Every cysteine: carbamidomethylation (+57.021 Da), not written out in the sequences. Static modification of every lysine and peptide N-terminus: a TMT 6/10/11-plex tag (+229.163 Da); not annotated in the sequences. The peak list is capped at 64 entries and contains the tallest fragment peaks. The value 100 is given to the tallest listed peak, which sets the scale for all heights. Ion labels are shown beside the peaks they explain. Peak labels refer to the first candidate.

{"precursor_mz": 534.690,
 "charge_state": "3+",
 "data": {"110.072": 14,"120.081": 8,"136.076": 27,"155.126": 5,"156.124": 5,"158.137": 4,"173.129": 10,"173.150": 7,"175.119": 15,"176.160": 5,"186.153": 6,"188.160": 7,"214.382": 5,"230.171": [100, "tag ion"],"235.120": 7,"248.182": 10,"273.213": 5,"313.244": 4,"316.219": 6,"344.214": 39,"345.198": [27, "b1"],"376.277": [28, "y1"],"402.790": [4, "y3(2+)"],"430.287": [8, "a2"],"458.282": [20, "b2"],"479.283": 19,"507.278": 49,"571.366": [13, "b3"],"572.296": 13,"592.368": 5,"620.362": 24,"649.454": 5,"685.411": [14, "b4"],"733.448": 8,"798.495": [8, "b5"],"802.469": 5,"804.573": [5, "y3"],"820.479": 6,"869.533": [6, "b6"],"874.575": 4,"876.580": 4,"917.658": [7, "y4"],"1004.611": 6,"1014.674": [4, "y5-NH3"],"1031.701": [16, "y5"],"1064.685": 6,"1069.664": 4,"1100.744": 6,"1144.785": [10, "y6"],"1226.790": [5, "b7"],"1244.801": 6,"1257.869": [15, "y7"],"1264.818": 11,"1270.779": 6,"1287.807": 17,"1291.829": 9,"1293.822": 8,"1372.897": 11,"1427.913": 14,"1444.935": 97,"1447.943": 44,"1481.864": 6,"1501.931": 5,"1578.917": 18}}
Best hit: DLINLAKK (prob. 99%)
Elemental formula: C65[13C]12H135N14[15N]3O18 | Theoretical neutral mass: 1601.0485 Da | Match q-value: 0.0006 | Taxon: Homo sapiens | Precursor neutral mass: 1601.048 Da

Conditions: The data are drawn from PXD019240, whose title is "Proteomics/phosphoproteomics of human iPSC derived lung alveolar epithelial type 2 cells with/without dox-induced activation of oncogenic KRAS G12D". The sample material stems from Homo sapiens. Experimental condition: strain: iPSC line with NKX2-1 GFP and SFTPC tdTomato reporters; material: iPSC-derived alveolar epithelial type 2 cells; genotype: doxycycline-inducible KRAS G12D in AAVS1; extract: whole proteome; tmt mix: doxycycline vs vehicle. Proteins were cut into peptides with trypsin. Which instrument? Q Exactive HF-X. Fragment m/z values are singly charged equivalents where a charge could be assigned, and as recorded otherwise.